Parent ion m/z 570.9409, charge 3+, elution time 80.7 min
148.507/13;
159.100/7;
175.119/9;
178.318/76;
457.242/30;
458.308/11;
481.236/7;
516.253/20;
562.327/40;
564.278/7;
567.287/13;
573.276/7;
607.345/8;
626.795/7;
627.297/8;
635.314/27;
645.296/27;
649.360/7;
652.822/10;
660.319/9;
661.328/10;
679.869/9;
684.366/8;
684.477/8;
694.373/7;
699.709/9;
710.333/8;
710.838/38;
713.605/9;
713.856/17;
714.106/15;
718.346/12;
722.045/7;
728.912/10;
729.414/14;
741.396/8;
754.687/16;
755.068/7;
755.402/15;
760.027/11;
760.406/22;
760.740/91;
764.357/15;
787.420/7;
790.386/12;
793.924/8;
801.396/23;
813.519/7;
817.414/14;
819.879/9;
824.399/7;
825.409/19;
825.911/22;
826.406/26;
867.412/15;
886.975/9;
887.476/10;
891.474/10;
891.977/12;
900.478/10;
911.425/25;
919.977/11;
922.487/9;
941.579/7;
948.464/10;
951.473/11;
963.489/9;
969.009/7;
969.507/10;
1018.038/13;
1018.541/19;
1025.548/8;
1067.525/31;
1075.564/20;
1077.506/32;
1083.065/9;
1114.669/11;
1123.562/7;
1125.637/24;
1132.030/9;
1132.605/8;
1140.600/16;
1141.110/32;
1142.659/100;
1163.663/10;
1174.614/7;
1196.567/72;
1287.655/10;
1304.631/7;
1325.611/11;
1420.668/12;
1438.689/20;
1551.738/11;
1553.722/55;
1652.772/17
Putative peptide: FQDLNEFREEIDR (high)
Formula: C74H111N21O26; Error: -0.0 ppm; Matched intensity: 28%; Cleavages seen: 10 of 12; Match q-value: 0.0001; Neutral mass: 1709.801 Da
Annotation:
159.100	z1
175.119	y1
516.253	z4
635.314	c5
645.296	z5
652.822	z10++
710.333	z11++
718.346	y11++
764.357	c6
801.396	z6
817.414	y6
911.425	c7
948.464	z7
1067.525	c8
1077.506	z8
1196.567	c9
1304.631	z10
1325.611	c10
1420.668	z11+H
1438.689	c11
1553.722	c12

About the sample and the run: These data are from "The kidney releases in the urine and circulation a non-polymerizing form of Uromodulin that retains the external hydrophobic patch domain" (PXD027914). Sample details: organism: Homo sapiens; method: Orbitrap Fusion Lumos, trypsin digest, EThcD. The enzyme used for digestion was trypsin. Dissociation method: EThcD.